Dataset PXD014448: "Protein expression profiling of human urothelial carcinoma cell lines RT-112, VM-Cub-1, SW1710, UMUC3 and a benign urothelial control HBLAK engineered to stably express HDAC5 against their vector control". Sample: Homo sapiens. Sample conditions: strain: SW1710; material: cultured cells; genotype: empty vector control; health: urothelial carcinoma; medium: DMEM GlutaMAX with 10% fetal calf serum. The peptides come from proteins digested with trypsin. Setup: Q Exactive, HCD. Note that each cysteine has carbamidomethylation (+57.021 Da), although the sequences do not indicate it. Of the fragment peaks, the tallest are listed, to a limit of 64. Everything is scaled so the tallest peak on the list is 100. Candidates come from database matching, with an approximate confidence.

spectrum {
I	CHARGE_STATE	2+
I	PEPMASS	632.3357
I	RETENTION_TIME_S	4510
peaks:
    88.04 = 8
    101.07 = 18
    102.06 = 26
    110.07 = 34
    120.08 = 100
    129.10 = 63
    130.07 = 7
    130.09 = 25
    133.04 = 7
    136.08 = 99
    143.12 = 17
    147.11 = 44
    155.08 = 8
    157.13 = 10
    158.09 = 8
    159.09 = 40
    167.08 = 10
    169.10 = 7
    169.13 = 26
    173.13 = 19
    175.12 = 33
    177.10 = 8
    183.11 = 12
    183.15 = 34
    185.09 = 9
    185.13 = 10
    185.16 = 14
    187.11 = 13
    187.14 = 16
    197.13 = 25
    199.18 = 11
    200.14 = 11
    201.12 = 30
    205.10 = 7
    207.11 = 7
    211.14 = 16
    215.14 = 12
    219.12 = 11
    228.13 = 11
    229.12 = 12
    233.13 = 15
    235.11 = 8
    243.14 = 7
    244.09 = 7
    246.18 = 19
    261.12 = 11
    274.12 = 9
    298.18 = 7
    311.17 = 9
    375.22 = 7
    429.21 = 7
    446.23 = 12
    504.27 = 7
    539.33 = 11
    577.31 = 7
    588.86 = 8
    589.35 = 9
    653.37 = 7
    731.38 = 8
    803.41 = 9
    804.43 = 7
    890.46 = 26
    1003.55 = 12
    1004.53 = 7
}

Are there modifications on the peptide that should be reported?
No modification to report.

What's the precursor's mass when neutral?
M = (m/z − 1.00728) × 2 = 1262.657 Da.

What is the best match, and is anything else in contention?
YPLSWIEEVK
Estimated probability: 99%

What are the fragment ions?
{"imm. E": 102.06, "y(1)-H2O": 129.10, "y(1)-NH3": 130.09, "imm. Y": 136.08, "y(1)": 147.11, "imm. W": 159.09, "a(2)": 233.13, "y(2)": 246.18, "b(2)": 261.12, "internal PLS": 298.18, "y(3)": 375.22, "y(4)": 504.27, "y(7)": 890.46, "y(8)": 1003.55}

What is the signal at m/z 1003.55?
The peak at m/z 1003.55 belongs to y(8), i.e. the last 8 residues (LSWIEEVK), charge 1+.

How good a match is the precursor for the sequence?
Using the theoretical m/z of 632.3346, one obtains an error of +1.7 ppm.

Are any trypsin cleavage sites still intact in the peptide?
Zero.